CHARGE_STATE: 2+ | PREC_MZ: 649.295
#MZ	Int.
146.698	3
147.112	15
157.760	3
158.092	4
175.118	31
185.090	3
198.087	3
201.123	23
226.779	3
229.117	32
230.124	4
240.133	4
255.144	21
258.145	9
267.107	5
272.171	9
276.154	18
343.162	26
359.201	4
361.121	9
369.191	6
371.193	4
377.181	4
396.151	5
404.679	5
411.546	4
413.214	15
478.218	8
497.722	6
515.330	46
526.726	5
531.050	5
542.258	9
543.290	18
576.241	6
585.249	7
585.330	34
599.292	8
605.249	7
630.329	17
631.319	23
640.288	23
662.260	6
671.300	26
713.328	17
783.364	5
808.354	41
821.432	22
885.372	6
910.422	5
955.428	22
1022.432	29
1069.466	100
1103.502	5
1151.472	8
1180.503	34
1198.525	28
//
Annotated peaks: 147.112: y1+ +K, 276.154: y2+ +E, 413.214: y3+ +H, 542.258: y4+ +E, 671.300: y5+ +E, 808.354: y6+ +H, 404.679: y6++, 955.428: y7+ +F, 478.218: y7++, 1069.466: y8+ +N, 1198.525: y9+ +E, 229.117: b2+ +VE, 343.162: b3+ +N, 885.372: b7+, 1022.432: b8+ +H, 1151.472: b9+ +E, 576.241: b9++, 258.145: y2-H2O+, 526.726: y8-NH3++, 1180.503: y9-H2O+, 201.123: a2+, 640.288: parent-H2O++, 267.107: internal-HE, 396.151: internal-HEE
Best match: VENFHEEHEK (0.99)
Mods: none | Elemental formula: C56H80N16O20 | Calculated mass: 1296.5735 Da | Intensity explained: 59% | Source protein: Wings apart-like protein homolog (WAPL, Q7Z5K2) | Taxon: Homo sapiens | Stretches of unproven order: none

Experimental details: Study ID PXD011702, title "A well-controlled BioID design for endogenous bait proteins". Sample species: Homo sapiens. HCT116 cells, doxorubicin 1 µM and biotin 50 µM for 24 h, RIPA lysis, streptavidin bead enrichment of biotinylated proteins, on-bead trypsin digestion, label-free LC-MS/MS on Q Exactive (HCD). The sample: strain: HCT116; material: cells; treatment: doxorubicin and biotin; dose: doxorubicin 1 µM; biotin 50 µM; time: 24 h; medium: McCoy's 5A with dialyzed FBS; extract: streptavidin enrichment of biotinylated proteins. Proteins were subjected to digestion with trypsin. Mass spectrometer used: Q Exactive. The software merged each recognised isotope cluster into one peak at charge 1.